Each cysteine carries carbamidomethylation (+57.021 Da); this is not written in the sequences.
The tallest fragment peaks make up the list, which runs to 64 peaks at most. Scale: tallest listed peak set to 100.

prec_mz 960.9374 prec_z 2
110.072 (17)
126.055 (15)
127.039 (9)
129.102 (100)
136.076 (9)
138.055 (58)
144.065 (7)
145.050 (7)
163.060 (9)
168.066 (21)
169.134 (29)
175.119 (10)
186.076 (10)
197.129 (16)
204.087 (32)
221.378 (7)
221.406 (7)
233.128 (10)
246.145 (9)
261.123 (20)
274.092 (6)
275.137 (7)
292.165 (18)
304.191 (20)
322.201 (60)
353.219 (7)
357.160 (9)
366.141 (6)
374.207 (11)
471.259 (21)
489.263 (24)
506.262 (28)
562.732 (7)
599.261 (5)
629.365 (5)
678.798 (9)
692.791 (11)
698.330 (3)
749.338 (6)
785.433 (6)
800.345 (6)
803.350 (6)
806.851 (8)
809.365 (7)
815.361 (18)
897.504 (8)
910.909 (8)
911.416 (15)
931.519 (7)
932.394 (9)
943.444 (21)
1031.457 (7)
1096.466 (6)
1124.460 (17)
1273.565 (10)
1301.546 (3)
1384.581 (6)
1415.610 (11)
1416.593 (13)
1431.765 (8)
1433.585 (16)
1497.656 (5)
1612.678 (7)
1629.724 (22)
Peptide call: YKPVCNQVECHPYLN
Estimated confidence: 99%
Modifications: only the fixed ones
Formula: C84H125N23O25S2
Precursor error: -2.9 ppm
Intensity explained: 27%
Backbone bonds with an ion: 8 of 14
Source protein: Aldo-keto reductase family 1 member C4 (AKR1C4, P17516)
Position in protein: 184-198
Residues whose order the peaks leave open: Y1-K2, P3-V4, N6-Q7, C10-H11, P12-Y13, L14-N15
Assignments:
246.15 y2
506.26 y4
803.35 y6
932.39 y7
1031.46 y8
1273.57 y10
1433.59 y11
1629.72 y13
815.36 y13++
292.17 b2
1415.61 b11
1612.68 y13-NH3
806.85 y13-NH3++
275.14 b2-NH3
471.26 b4-NH3
357.16 internal PVC
374.21 internal PYL
599.26 internal PVCNQ
698.33 internal PVCNQV
110.07 immonium H
136.08 immonium Y

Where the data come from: This one is from Homo sapiens. Fragmented by HCD.